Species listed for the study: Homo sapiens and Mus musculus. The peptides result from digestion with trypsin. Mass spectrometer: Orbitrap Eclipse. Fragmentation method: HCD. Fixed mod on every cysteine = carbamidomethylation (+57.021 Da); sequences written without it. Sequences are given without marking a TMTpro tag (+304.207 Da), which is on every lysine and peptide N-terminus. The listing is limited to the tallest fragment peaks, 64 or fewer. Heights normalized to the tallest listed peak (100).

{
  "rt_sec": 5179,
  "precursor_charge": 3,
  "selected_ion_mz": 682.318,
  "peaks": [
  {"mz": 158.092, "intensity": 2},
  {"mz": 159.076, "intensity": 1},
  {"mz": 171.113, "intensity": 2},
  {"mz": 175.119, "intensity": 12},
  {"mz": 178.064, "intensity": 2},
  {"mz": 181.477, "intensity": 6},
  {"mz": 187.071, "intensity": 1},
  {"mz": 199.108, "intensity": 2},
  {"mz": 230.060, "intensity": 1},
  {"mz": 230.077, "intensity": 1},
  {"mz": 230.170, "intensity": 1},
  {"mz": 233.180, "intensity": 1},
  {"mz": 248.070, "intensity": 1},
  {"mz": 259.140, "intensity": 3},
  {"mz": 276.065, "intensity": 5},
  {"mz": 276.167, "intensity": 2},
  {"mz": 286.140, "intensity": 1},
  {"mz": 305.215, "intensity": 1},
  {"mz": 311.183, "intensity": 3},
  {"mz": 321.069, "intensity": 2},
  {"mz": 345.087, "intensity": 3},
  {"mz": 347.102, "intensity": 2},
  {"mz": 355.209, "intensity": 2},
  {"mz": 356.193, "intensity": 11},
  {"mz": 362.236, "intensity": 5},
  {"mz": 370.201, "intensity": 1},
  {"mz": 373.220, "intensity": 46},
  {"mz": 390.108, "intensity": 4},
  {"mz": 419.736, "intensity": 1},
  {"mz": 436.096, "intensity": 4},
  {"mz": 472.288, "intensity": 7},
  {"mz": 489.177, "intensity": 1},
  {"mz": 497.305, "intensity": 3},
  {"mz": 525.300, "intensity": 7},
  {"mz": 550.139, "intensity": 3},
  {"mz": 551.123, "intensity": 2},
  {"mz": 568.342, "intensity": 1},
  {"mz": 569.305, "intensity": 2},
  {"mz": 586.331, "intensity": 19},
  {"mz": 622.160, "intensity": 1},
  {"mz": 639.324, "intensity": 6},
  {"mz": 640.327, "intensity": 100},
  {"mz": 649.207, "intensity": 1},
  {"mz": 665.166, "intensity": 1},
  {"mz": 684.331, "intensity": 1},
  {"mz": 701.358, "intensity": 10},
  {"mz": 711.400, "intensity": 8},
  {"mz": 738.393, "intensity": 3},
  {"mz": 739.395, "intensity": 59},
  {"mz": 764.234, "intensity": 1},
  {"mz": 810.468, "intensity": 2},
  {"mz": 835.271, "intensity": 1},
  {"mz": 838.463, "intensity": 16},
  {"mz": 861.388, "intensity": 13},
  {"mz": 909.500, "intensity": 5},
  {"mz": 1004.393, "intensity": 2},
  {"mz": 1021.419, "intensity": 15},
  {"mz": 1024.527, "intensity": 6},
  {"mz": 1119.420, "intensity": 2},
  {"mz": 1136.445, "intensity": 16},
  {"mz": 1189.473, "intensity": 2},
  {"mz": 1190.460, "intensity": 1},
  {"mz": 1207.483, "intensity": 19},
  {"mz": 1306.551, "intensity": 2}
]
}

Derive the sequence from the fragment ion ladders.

The 3+ precursor ion, m/z 682.318, has neutral mass 2043.932 Da.

From a start of water plus a proton (19.018), the y ions read from the C-terminal end:
y1 175.119: +156.101 = R
y2 276.167: +101.048 = T
y3 373.220: +97.053 = P
y4 472.288: +99.068 = V
y5 586.331: +114.043 = N
y6 701.358: +115.027 = D
y7 861.388: +160.030 = C(+57.02)
y8 1021.419: +160.031 = C(+57.02)
y9 1136.445: +115.026 = D
y10 1207.483: +71.038 = A
y11 1306.551: +99.068 = V
Going from the last y ion to the whole peptide (MH+): 738.39 = unidentified residues

Here is the b series, read from the N-terminus and starting from a proton (1.007):
b1 362.236: +361.229 = G with the terminal +304.21
b2 525.300: +163.064 = Y
b3 640.327: +115.027 = D
b4 739.395: +99.068 = V
b5 838.463: +99.068 = V
b6 909.500: +71.037 = A
b7 1024.527: +115.027 = D

The spectrum is assigned to GYDVVADCCDNVPTR, calculated mass 2043.931 Da.

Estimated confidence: secure, 99%
Fragment assignments:
b3	640.327
b4	739.395
y3	373.220
y10	1207.483
y5	586.331
b5	838.463
y9	1136.445
y8	1021.419
y7	861.388
y1	175.119
y3-NH3	356.193
y6	701.358
a4	711.400
y4	472.288
b2	525.300
b7	1024.527
b1	362.236
b6	909.500
DC internal	276.065
CDN internal	390.108
DCC internal	436.096
CCDN internal	550.139
y2-NH3	259.140
a2	497.305
VA internal	171.113
a5	810.468
y2	276.167
y10-H2O	1189.473
CC internal	321.069
ADC internal	347.102
y11	1306.551
y5-NH3	569.305
DCCD internal	551.123
y3-H2O	355.209
y9-NH3	1119.420
PT internal	199.108
y1-NH3	158.092
y8-NH3	1004.393
y10-NH3	1190.460
cleaved tag	305.215
AD internal	187.071
CDNV internal	489.177
DC-CO internal	248.070
VAD internal	286.140
y6-NH3	684.331
AD-CO internal	159.076
DN internal	230.077